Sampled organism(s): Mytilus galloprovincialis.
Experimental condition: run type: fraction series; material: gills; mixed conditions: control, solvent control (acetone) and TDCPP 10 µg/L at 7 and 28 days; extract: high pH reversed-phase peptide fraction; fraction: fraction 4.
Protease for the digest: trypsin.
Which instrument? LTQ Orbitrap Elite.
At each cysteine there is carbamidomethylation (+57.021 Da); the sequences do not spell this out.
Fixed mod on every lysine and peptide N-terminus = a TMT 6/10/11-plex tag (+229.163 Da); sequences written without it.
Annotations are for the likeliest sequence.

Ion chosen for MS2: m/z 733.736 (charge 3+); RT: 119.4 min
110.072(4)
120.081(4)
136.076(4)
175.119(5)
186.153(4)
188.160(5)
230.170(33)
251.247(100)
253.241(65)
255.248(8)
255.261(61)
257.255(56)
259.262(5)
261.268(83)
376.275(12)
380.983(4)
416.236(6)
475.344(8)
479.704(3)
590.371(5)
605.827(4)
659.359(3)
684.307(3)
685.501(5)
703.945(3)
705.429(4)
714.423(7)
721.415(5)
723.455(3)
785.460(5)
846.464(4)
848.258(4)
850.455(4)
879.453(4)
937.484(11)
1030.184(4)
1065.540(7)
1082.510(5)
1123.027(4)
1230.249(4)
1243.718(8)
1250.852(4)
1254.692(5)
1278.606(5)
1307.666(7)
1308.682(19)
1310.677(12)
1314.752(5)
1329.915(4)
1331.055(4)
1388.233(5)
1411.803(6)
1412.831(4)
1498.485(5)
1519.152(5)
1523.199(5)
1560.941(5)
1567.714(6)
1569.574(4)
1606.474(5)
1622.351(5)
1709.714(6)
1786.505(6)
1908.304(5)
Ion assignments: 376.275 = y1 +K | 475.344 = y2 +V | 590.371 = y3 +D | 721.415 = y4 +M | 850.455 = y5 +E | 937.484 = y6 +S | 1065.540 = y7 +Q | 416.236 = b2 +AD | 120.081 = F immonium | 230.170 = intact tag
Leading candidate: ADKDFVQSEMDVK
Estimated confidence: fairly confident
Modifications: only the fixed ones
Molecular formula: C88[13C]12H162N19[15N]3O30S
Theoretical neutral mass: 2198.1862 Da
From protein: DUF4795 domain-containing protein (MGAL_10B048926, A0A8B6G5Q9)
Residues: 460-472
Order taken from the database: A1-D2, K3-V6